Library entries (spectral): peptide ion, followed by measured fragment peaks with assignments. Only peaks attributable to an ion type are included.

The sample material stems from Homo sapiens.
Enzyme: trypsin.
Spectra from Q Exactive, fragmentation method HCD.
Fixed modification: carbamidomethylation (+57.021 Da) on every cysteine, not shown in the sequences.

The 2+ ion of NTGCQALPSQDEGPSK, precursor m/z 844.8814
133.04 [3%] = imm. C(cam)
188.10 [2%] = a2
199.07 [3%] = b2-NH3
216.10 [11%] = b2
255.11 [3%] = b3-H2O
273.12 [2%] = b3
289.10 [3%] = CQ internal
331.20 [5%] = y3
346.12 [3%] = GCQ internal
360.14 [7%] = CQA internal
388.22 [13%] = y4
416.13 [2%] = b4-NH3
417.16 [3%] = GCQA internal
428.18 [4%] = PSQD internal
433.15 [4%] = b4
517.26 [10%] = y5
614.23 [4%] = b6-H2O
615.23 [6%] = b6-NH3
632.29 [7%] = y6
727.32 [3%] = b7-H2O
728.31 [7%] = b7-NH3
742.34 [3%] = y7-H2O
847.38 [5%] = y8
926.43 [8%] = y9-H2O
944.43 [100%] = y9
1057.52 [17%] = y10
1128.55 [10%] = y11
1256.61 [4%] = y12
1473.68 [4%] = y14
Match probability: 99%